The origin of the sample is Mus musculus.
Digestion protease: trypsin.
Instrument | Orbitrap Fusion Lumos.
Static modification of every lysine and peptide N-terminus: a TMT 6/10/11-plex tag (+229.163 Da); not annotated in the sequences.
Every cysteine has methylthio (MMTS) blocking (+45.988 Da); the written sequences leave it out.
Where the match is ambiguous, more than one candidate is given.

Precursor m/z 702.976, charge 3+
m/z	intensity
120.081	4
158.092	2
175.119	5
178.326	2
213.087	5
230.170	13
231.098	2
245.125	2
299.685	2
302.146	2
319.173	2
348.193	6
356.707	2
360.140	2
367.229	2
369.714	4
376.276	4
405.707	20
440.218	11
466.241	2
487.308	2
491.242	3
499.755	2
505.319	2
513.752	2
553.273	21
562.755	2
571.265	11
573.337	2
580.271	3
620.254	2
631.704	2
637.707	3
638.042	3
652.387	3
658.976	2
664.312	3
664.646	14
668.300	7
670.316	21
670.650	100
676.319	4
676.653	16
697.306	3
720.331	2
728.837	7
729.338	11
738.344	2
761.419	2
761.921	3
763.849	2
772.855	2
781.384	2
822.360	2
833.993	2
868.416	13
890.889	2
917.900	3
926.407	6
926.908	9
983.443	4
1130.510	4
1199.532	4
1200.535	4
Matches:
1. HGRDDS(ph)FDSLDSFGSR	almost certain, 99%
PTMs: phosphorylation on S6 | Calculated mass: 2105.9007 Da | Intensity explained: 45%
Explained peaks: 670.316 precursor-H3PO4+++ | 553.273 y5 | 405.707 b5++ | 868.416 y8 | 230.170 cleaved tag | 571.265 b8-H3PO4++ | 440.218 b6-H3PO4++ | 729.338 b11-H3PO4++ iso1 | 668.300 y6 | 728.837 b11-H3PO4++ | 348.193 b4++ | 175.119 y1 | 1200.535 y11-H3PO4 iso1 | 120.081 imm. F | 1130.510 y10 | 983.443 y9 | 1199.532 y11-H3PO4 | 697.306 precursor-NH3+++ | 781.384 y7 | 620.254 b8++ | 367.229 b1 | 302.146 y3-NH3 | 513.752 b7-H3PO4++ | 466.241 y4 | 319.173 y3 | 245.125 y2-NH3 | 158.092 y1-NH3